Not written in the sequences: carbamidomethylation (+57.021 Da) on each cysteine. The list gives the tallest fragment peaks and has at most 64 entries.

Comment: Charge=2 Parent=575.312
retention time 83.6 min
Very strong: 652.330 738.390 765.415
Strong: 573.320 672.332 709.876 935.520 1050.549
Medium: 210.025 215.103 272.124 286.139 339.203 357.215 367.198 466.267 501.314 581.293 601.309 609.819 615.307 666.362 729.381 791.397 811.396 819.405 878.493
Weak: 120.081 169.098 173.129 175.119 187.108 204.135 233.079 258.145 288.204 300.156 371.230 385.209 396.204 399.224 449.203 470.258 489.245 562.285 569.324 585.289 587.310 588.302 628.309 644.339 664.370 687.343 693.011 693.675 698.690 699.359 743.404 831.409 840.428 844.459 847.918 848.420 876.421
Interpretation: VDGLIADVYGK, 99%
PTMs: none
Molecular formula: C52H84N12O17
Calculated monoisotopic mass: 1148.6077 Da
Bonds covered: 9 of 10
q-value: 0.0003
Protein match: Reticulon-like protein (CHLRE_16g689087v5, A8JAH1)
Species: Chlamydomonas reinhardtii
Measured neutral mass: 1148.609 Da
Stretches of unproven order: G10-K11
Peaks accounted for: {"y7": 765.415, "y6": 652.330, "y9": 935.520, "y10": 1050.549, "y3": 367.198, "b3": 272.124, "y5": 581.293, "y4": 466.267, "a4": 357.215, "internal DGL": 286.139, "y8": 878.493, "b2": 215.103, "internal DGLI": 399.224, "b6": 569.324, "b4": 385.209, "a2": 187.108, "y2": 204.135, "internal IAD": 300.156, "internal ADVY": 449.203}

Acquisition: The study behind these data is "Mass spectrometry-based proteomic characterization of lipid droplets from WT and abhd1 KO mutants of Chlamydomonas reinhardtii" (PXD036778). Sampled organism(s): Chlamydomonas reinhardtii. Sample conditions: material: isolated lipid droplets; treatment: nitrogen starvation; genotype: wild type. Proteins were digested with trypsin. Note that the instrument was Q Exactive HF.